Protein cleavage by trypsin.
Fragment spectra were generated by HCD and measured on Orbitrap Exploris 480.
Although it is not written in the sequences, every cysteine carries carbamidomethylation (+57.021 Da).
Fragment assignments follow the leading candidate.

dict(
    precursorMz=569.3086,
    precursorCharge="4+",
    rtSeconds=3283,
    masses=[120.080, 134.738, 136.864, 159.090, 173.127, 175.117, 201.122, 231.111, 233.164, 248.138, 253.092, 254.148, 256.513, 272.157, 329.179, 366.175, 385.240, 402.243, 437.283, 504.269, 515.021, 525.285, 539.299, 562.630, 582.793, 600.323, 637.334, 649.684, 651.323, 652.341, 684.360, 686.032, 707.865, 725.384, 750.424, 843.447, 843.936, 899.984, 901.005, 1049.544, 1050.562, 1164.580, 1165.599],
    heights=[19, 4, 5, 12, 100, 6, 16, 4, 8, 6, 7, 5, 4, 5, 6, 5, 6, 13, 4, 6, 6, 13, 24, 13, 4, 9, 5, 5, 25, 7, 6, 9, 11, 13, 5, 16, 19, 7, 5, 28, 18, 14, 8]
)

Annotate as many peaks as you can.
a2 at 173.13, y8 at 1049.54, y10^2 at 651.32, y4 at 539.30, Imm-F at 120.08, b18^2 at 1050.56, y14^2 at 843.45, b2 at 201.12, y9 at 1164.58, y5 at 725.38, y14^3 at 562.63, y3 at 402.24, y8^2 at 525.29, Imm-W at 159.09, y11^2 at 707.87, y15^3 at 600.32, internal-HD at 253.09, y15^2 at 899.98, b3 at 329.18, y1 at 175.12, internal-LGTL at 385.24, internal-LGT at 272.16, internal-LHD at 366.18, internal-LGT-H2O at 254.15, y9^2 at 582.79

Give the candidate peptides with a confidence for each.
1. SLQFLGTLLHDPNLWHLNR: high